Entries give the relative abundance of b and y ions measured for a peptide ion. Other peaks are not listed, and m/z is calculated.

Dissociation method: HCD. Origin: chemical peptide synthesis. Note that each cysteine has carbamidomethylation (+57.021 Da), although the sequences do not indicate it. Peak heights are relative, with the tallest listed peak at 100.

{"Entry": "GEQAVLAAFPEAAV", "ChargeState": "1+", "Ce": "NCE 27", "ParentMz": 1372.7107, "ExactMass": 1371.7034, "mz": [187.071, 315.130, 386.167, 485.235, 486.256, 598.320, 633.324, 669.357, 704.361, 740.394, 775.398, 887.462, 888.483, 984.515, 1113.557, 1184.595, 1255.632], "h": [2, 7, 24, 28, 73, 23, 58, 47, 5, 100, 5, 73, 8, 2, 2, 6, 5], "ann": ["b2", "b3", "b4", "b5", "y5", "b6", "y6", "b7", "y7", "b8", "y8", "b9", "y9", "b10", "b11", "b12", "b13"]}

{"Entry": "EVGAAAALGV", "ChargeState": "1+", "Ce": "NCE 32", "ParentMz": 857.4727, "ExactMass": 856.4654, "mz": [118.086, 175.108, 229.118, 286.140, 288.192, 357.177, 359.229, 428.214, 430.266, 499.251, 570.288, 683.372, 740.394], "h": [2, 8, 4, 4, 13, 26, 4, 51, 6, 96, 100, 16, 6], "ann": ["y1", "y2", "b2", "b3", "y3", "b4", "y4", "b5", "y5", "b6", "b7", "b8", "b9"]}

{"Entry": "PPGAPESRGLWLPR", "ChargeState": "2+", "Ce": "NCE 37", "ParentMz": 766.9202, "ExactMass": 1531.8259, "mz": [175.119, 195.113, 252.134, 272.172, 323.171, 385.256, 481.756, 492.791, 549.267, 571.335, 574.796, 605.838, 631.338, 641.357, 669.867, 679.864, 718.394, 741.441, 792.400, 849.421, 962.505, 984.574, 1148.585, 1210.669, 1261.669, 1338.728, 1358.722, 1435.781], "h": [40, 7, 14, 42, 36, 12, 4, 23, 9, 10, 9, 16, 10, 4, 19, 6, 100, 31, 5, 4, 4, 9, 9, 7, 10, 7, 5, 4], "ann": ["y1", "b2", "b3", "y2", "b4", "y3", "b10++", "y8++", "b6", "y4", "b11++", "y10++", "b12++", "y11++", "y12++", "b13++", "y13++", "y6", "b8", "b9", "b10", "y8", "b11", "y10", "b12", "y12", "b13", "y13"]}

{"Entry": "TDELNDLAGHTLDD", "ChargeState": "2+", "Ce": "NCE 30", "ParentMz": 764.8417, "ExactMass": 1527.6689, "mz": [134.045, 217.082, 249.072, 346.124, 459.209, 573.251, 584.267, 600.262, 657.284, 688.278, 728.321, 841.405, 956.432, 1066.480, 1070.475, 1167.528, 1183.559, 1280.612, 1312.602], "h": [4, 92, 22, 100, 15, 5, 3, 14, 39, 8, 40, 21, 22, 3, 43, 3, 16, 2, 7], "ann": ["y1", "b2", "y2", "b3", "b4", "b5", "b11++", "y5", "y6", "b6", "y7", "y8", "y9", "b10", "y10", "b11", "y11", "b12", "y12"]}

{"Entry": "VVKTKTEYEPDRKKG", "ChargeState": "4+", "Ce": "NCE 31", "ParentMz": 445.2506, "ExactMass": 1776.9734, "mz": [199.144, 204.134, 244.669, 329.218, 350.709, 408.207, 415.230, 428.287, 450.905, 484.588, 488.330, 496.762, 527.286, 556.382, 560.309, 561.283, 603.357, 611.807, 675.854, 700.410, 726.378, 790.426, 829.453, 992.516, 1222.606], "h": [13, 5, 11, 3, 39, 2, 3, 2, 2, 11, 4, 14, 100, 2, 59, 11, 1, 17, 13, 32, 35, 3, 4, 2, 2], "ann": ["b2", "y2", "y4++", "b6++", "y6++", "y10+++", "y7++", "b4", "y11+++", "y12+++", "y4", "y8++", "y13+++", "b5", "y14+++", "y9++", "y5", "y10++", "y11++", "y6", "y12++", "y13++", "y7", "y8", "y10"]}

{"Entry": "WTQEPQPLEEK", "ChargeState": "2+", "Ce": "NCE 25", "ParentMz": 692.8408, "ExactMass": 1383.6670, "mz": [147.113, 276.155, 288.134, 405.198, 416.193, 420.727, 518.282, 545.235, 549.277, 599.801, 615.335, 642.288, 743.393, 770.347, 840.446, 969.489, 980.484, 1097.547, 1109.526, 1198.595, 1238.569], "h": [3, 12, 20, 7, 8, 9, 1, 27, 13, 6, 46, 3, 3, 7, 100, 25, 2, 26, 3, 13, 2], "ann": ["y1", "y2", "b2", "y3", "b3", "y7++", "y4", "b4", "y9++", "y10++", "y5", "b5", "y6", "b6", "y7", "y8", "b8", "y9", "b9", "y10", "b10"]}

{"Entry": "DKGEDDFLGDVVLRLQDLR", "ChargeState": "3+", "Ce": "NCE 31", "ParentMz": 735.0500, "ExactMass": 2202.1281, "mz": [175.119, 244.129, 288.203, 301.151, 430.193, 545.220, 556.351, 642.375, 644.373, 660.247, 698.917, 772.451, 807.316, 829.965, 887.478, 900.960, 920.400, 952.000, 958.473, 980.510, 1092.448, 1191.516, 1672.854], "h": [6, 14, 97, 3, 7, 8, 16, 11, 1, 5, 8, 19, 2, 22, 26, 6, 3, 13, 42, 100, 6, 1, 7], "ann": ["y1", "b2", "y2", "b3", "b4", "b5", "y9++", "y11++", "y5", "b6", "y12++", "y13++", "b7", "y14++", "y15++", "b16++", "b8", "y16++", "b17++", "y17++", "b10", "b11", "b15"]}

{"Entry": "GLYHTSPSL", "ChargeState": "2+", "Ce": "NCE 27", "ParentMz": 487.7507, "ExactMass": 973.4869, "mz": [110.071, 132.102, 171.113, 219.134, 316.187, 330.161, 334.176, 378.687, 403.219, 422.203, 471.235, 504.266, 572.283, 659.315, 756.367, 804.389, 843.400], "h": [4, 98, 10, 21, 55, 5, 1, 34, 3, 23, 17, 1, 23, 100, 6, 21, 83], "ann": ["H immonium", "y1", "b2", "y2", "y3", "b6++", "b3", "b7++", "y4", "b8++", "b4", "y5", "b5", "b6", "b7", "y7", "b8"]}

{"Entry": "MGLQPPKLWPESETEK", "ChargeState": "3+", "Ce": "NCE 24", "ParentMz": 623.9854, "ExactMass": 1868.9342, "mz": [147.113, 189.069, 302.153, 410.190, 430.212, 526.292, 593.278, 623.819, 624.317, 672.346, 720.872, 784.901, 819.373, 841.443, 865.496, 869.954, 1051.576], "h": [2, 4, 6, 9, 8, 2, 1, 44, 100, 2, 61, 4, 12, 2, 2, 14, 2], "ann": ["y1", "b2", "b3", "y7++", "b4", "b9++", "y5", "y10++", "b6", "y11++", "y12++", "y13++", "y7", "y14++", "b8", "y15++", "b9"]}

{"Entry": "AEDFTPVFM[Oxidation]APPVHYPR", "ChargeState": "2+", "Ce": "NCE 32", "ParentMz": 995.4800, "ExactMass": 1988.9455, "mz": [175.119, 201.087, 272.172, 316.114, 435.235, 463.182, 468.756, 542.274, 564.230, 572.294, 615.808, 661.283, 665.342, 671.362, 713.869, 760.351, 764.392, 768.415, 837.927, 865.468, 907.420, 936.505, 1083.540, 1125.492, 1230.609, 1329.677, 1426.730, 1527.778, 1718.788], "h": [7, 10, 25, 37, 14, 4, 3, 2, 14, 18, 13, 2, 3, 2, 52, 4, 8, 12, 2, 100, 3, 39, 13, 3, 21, 4, 44, 5, 2], "ann": ["y1", "b2", "y2", "b3", "y3", "b4", "y8++", "y9++", "b5", "y4", "y10++", "b6", "y11++", "y5", "y12++", "b7", "y13++", "y6", "y14++", "y7", "b8", "y8", "y9", "b10", "y10", "y11", "y12", "y13", "b15"]}

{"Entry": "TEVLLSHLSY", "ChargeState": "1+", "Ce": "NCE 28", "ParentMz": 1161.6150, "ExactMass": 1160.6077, "mz": [231.098, 330.166, 382.197, 443.250, 519.256, 556.334, 606.288, 643.366, 719.372, 780.425, 832.456, 893.509, 931.525, 980.541], "h": [5, 16, 2, 17, 46, 8, 40, 12, 17, 57, 11, 100, 9, 44], "ann": ["b2", "b3", "y3", "b4", "y4", "b5", "y5", "b6", "y6", "b7", "y7", "b8", "y8", "b9"]}

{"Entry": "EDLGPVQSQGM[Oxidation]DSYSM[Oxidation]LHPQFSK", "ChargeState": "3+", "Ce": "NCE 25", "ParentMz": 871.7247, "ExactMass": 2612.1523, "mz": [147.113, 234.145, 245.077, 358.161, 381.213, 415.182, 545.771, 606.325, 611.304, 670.819, 728.332, 739.362, 743.383, 801.850, 830.361, 894.390, 937.906, 954.453, 1001.935, 1004.425, 1051.469, 1090.535, 1099.996, 1128.507, 1185.049, 1340.630], "h": [2, 3, 37, 14, 6, 14, 6, 49, 17, 8, 18, 14, 11, 5, 43, 14, 100, 2, 71, 3, 8, 8, 57, 48, 5, 5], "ann": ["y1", "y2", "b2", "b3", "y3", "b4", "y9++", "y5", "b6", "y11++", "y12++", "b7", "y6", "y13++", "y14++", "y15++", "y16++", "b9", "y17++", "b18++", "y18++", "y9", "y19++", "y20++", "y21++", "y11"]}

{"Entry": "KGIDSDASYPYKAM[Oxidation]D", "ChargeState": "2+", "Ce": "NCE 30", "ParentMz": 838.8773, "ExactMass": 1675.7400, "mz": [186.124, 281.080, 299.208, 352.117, 414.235, 480.212, 501.267, 517.743, 616.294, 643.276, 687.331, 698.841, 740.328, 772.359, 774.363, 903.392, 937.426, 990.424, 1034.479, 1061.461, 1176.488, 1197.542, 1263.520, 1325.637, 1396.674, 1548.652], "h": [6, 29, 13, 35, 31, 42, 6, 4, 25, 8, 15, 48, 100, 25, 35, 13, 85, 10, 6, 10, 4, 42, 12, 17, 6, 4], "ann": ["b2", "y2", "b3", "y3", "b4", "y4", "b5", "b10++", "b6", "y5", "b7", "b13++", "y6", "b14++", "b8", "y7", "b9", "y8", "b10", "y9", "y10", "b11", "y11", "b12", "b13", "y14"]}

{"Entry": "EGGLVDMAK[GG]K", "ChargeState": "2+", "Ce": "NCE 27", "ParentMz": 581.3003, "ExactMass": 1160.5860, "mz": [147.113, 187.071, 244.093, 357.177, 389.251, 403.215, 456.245, 459.758, 460.288, 488.268, 516.779, 571.272, 591.328, 706.355, 805.424, 918.508, 975.529, 1015.488], "h": [9, 1, 13, 14, 11, 3, 3, 3, 15, 3, 3, 2, 23, 100, 58, 5, 5, 2], "ann": ["y1", "b2", "b3", "b4", "y2", "y6++", "b5", "y7++", "y3", "y8++", "y9++", "b6", "y4", "y5", "y6", "y7", "y8", "b9"]}